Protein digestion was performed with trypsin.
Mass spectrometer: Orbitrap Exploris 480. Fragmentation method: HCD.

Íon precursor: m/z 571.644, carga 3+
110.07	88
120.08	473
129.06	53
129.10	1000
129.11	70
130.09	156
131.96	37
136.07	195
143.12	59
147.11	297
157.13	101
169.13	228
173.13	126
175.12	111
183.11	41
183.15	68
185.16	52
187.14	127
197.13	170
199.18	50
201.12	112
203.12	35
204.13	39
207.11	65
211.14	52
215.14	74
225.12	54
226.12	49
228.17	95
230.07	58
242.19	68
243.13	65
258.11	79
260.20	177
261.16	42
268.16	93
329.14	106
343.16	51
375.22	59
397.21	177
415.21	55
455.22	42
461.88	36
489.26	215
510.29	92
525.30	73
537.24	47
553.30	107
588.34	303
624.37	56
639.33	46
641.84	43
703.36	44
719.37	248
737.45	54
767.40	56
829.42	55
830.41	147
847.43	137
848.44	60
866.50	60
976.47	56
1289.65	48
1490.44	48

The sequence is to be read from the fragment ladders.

The neutral mass is 1711.910 Da for the 3+ precursor at m/z 571.644.

y series, read from the C-terminus, beginning at water plus a proton (19.018):
y1 147.11: +128.09 = K
y2 260.20: +113.09 = L/I
y3 375.22: +115.02 = D
y4 489.26: +114.04 = N
y5 588.34: +99.08 = V
y6 719.37: +131.03 = M
y7 847.43: +128.06 = Q
y8 976.47: +129.04 = E
y ion 1289.65: +313.18 = an open gap
Subtract the last y ion from the whole peptide (MH+): 423.27 = an open gap

b series, N-terminal end first, starting from the mass of a proton (1.007):
b2 228.17: +227.16 = maybe K + V; order not shown
b ion 624.37: +396.20 = an open gap
b ion 737.45: +113.08 = L/I
b ion 866.50: +129.05 = E

Joining the ladders at b 228.17 and y 1289.65: 196.10 = maybe P + V; order not shown
Joining the ladders at b 624.37 and y 1289.65: 200.10 = maybe A + E; order not shown

That gives (227.16 Da)(196.10 Da)(200.10 Da)LEQMVNDLK; these steps do not settle the rest. Each L may be isoleucine.

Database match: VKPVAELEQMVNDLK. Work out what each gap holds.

Gap 227.16 -> VK (227.163)
Gap 196.10 -> PV (196.121)
Gap 200.10 -> AE (200.080)
Its calculated mass is 1711.918 Da, and the precursor gives 1711.910.

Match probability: 0.99
Matched peaks:
ion	m/z
y1	147.11
y2	260.20
y3	375.22
y4	489.26
y5	588.34
y6	719.37
y7	847.43
y8	976.47
y11	1289.65
b2	228.17
b6	624.37
b7	737.45
b8	866.50
y1-H2O	129.10
y1-NH3	130.09
y2-H2O	242.19
y7-H2O	829.42
y7-NH3	830.41
y7-H2O^2+	415.21
b2-NH3	211.14
internal PVA	268.16
internal VND	329.14
internal PVAE	397.21
internal PVAEL	510.29
internal PVAELE	639.33